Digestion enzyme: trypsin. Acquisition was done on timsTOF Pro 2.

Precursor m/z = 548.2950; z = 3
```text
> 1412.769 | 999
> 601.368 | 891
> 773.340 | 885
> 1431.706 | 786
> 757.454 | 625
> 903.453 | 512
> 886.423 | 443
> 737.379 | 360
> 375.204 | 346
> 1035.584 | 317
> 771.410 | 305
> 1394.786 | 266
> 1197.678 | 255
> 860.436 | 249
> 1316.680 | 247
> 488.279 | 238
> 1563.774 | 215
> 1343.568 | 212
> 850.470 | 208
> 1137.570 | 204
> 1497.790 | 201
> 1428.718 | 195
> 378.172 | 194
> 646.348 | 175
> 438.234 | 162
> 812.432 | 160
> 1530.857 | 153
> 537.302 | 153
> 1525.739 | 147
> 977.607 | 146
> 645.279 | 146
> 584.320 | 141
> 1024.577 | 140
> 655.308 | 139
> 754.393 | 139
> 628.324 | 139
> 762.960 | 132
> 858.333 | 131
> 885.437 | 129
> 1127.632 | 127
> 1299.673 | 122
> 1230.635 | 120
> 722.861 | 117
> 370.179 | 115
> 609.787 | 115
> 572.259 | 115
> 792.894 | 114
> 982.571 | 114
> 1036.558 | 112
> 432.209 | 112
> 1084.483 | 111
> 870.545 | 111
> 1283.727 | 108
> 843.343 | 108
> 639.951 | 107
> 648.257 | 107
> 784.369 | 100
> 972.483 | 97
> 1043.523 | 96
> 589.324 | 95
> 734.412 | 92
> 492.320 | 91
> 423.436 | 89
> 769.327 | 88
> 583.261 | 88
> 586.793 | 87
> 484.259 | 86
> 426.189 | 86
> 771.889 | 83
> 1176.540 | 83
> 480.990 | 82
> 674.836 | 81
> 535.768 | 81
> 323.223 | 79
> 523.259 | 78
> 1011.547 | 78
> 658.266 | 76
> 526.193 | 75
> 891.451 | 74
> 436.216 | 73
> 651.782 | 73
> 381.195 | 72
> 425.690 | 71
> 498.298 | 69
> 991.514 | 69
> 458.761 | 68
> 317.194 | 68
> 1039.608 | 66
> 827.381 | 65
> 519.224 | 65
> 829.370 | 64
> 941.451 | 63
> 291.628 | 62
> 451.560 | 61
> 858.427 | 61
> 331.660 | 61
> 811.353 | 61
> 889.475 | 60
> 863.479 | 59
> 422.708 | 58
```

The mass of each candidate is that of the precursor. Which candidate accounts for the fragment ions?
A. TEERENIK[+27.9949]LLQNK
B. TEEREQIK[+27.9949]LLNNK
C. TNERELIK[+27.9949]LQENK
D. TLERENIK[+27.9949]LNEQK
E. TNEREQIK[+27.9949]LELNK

(B)

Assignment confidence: 90%
Fragment annotation: 375.204: y3, 378.172: b6-H2O^2, 488.279: y4, 601.368: y5, 645.279: b5, 757.454: y6, 771.410: y12^2, 773.340: b6, 858.427: a7, 870.545: y7, 886.423: b7, 1127.632: y9, 1137.570: b9-H2O, 1283.727: y10, 1394.786: y11-H2O, 1412.769: y11